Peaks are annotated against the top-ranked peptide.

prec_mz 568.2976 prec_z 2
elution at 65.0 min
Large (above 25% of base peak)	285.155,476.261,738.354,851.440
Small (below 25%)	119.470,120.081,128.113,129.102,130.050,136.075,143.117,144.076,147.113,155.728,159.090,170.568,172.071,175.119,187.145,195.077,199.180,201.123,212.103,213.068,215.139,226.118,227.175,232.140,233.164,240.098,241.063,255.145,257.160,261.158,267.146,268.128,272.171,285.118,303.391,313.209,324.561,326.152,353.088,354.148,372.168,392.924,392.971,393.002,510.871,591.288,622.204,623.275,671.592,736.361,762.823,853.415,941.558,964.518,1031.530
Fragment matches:
mz,ion
175.119,y(1)+ +R
272.171,y(2)+ +P
476.261,y(4)+ +GF
591.288,y(5)+ +D
738.354,y(6)+ +F
851.440,y(7)+ +L
964.518,y(8)+ +L
172.071,b(2)+ +NG
285.155,b(3)+ +L
255.145,y(2)-NH3+
267.146,b(3)-H2O+
268.128,b(3)-NH3+
144.076,a(2)+
257.160,a(3)+
199.180,internal-LL-CO
227.175,internal-LL
233.164,internal-LF-CO
261.158,internal-LF
120.081,Imm-F
Hits:
* NGLLFDGFPR (confident, 99%)
PTMs: none
Calculated monoisotopic mass: 1134.5822 Da
Precursor error: -1.4 ppm
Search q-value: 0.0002
From protein: Adenylate kinase 2 (Smp_061940, A0A3Q0KGQ7)
Protein's organism: Schistosoma mansoni
Observed mass: 1134.581 Da

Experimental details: The specimen is from Schistosoma mansoni. Sample details: material: esophageal fragment of adult worm; time: adult, 45 days after mouse infection. Enzyme: trypsin. Measurements were performed with Q Exactive HF as the instrument.